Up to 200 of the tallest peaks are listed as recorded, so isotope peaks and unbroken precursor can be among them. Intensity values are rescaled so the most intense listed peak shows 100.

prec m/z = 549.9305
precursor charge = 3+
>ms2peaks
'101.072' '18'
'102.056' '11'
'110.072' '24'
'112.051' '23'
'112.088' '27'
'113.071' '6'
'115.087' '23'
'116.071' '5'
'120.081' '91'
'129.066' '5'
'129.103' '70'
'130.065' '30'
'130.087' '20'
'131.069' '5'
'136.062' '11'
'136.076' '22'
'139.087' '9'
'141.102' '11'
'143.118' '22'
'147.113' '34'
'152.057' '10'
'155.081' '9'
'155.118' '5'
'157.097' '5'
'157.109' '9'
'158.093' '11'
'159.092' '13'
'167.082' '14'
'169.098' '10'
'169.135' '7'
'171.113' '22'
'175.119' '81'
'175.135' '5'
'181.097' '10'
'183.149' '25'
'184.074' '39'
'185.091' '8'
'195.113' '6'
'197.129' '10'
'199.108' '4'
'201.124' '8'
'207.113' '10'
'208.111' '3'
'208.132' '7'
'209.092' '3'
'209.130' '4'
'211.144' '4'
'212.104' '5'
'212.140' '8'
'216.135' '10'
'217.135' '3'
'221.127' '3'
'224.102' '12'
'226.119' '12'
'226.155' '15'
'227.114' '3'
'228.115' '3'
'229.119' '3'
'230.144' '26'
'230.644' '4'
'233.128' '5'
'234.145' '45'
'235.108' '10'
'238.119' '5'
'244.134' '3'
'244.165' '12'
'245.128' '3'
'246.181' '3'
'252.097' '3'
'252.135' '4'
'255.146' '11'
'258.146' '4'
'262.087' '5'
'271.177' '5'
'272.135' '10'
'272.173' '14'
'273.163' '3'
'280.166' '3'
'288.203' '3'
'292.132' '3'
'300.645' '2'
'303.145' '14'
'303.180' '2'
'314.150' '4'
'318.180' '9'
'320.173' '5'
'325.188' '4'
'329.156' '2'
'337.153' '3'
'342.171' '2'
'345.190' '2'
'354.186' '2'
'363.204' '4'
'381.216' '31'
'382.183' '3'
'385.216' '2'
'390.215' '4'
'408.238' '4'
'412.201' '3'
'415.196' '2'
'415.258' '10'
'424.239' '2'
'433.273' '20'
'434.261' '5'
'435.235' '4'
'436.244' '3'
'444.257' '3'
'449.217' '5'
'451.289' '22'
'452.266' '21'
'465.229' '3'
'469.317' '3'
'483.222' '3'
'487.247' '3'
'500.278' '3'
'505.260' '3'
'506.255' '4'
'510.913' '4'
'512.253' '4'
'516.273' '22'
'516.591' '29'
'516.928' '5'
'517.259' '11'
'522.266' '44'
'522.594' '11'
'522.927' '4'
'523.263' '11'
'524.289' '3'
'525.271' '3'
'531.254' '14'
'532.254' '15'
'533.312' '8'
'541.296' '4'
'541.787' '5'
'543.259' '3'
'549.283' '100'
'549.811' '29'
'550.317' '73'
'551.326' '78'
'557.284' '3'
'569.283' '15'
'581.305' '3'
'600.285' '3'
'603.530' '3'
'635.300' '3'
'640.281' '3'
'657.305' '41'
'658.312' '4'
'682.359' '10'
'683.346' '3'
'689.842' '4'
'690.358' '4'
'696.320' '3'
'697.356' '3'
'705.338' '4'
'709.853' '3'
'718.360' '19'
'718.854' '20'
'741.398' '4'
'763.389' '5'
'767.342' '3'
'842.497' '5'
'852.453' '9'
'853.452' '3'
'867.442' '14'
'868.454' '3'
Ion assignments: 120.081 -> imm F | 175.119 -> y1 | 657.305 -> b6 | 112.088 -> imm R-NH3 | 101.072 -> a1 | 158.093 -> y1-NH3 | 102.056 -> imm E | 272.135 -> b4²⁺ | 157.109 -> y1-H2O | 209.130 -> y3²⁺ | 658.312 -> b6 M+1 | 640.281 -> b6-NH3 | 600.285 -> b5 | 292.132 -> b5-NH3²⁺ | 543.259 -> b4 | 487.247 -> y9-H2O²⁺ | 767.342 -> b8-H2O | 300.645 -> b5²⁺ | 329.156 -> b6²⁺
Possible peptides: {"QEERGGAGFSPDLER": 0.85}
Modifications: none; Matched intensity: 17%; Measured neutral mass: 1646.770 Da; Order not shown by the fragments: Q1-R4, A7-D12, L13-E14

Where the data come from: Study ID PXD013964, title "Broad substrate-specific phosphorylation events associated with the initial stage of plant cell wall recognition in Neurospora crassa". Sample species: Neurospora crassa. Conditions of this sample: strain: FGSC 2489; genotype: wild type; medium: Vogel's salts, pre-grown on 2% sucrose; treatment: D-galacturonic acid + L-rhamnose; dose: 1 mM each; time: 2 minute; extract: IMAC phosphopeptide enrichment. Proteins were subjected to digestion with trypsin. The data come from Q Exactive.